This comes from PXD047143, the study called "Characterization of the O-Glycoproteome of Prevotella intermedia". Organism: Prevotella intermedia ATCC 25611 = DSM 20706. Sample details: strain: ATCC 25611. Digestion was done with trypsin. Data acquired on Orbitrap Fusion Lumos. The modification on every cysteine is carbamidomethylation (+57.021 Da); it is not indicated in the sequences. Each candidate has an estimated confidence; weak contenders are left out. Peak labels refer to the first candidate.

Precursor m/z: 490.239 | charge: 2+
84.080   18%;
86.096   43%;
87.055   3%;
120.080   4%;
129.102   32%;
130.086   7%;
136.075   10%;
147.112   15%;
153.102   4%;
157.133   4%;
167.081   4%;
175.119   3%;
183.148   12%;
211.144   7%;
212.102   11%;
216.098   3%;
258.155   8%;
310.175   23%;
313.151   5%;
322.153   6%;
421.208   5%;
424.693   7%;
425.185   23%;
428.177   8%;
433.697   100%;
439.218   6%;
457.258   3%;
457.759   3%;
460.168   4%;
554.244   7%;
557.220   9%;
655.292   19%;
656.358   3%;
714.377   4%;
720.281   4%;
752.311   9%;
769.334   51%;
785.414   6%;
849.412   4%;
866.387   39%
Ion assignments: 147.112 -> y1 +K, 310.175 -> y2 +Y, 439.218 -> y3 +E, 554.244 -> y4 +D, 655.292 -> y5 +T, 769.334 -> y6 +N, 866.387 -> y7 +P, 433.697 -> y7(2+), 211.144 -> b2 +LP, 129.102 -> y1-H2O, 130.086 -> y1-NH3, 421.208 -> y3-H2O, 752.311 -> y6-NH3, 424.693 -> y7-H2O(2+), 425.185 -> y7-NH3(2+), 183.148 -> a2, 212.102 -> int(PN), 216.098 -> int(NT), 313.151 -> int(PNT), 428.177 -> int(PNTD), 460.168 -> int(NTDE), 557.220 -> int(PNTDE), 720.281 -> int(PNTDEY), 84.080 -> immonium K-NH3, 86.096 -> immonium L/I, 87.055 -> immonium N, 136.075 -> immonium Y
Call: LPNTDEYK
Probability correct: 99%
Modified residues: none | Molecular formula: C43H66N10O16 | Explained intensity: 89% | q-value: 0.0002 | Order taken from the database: none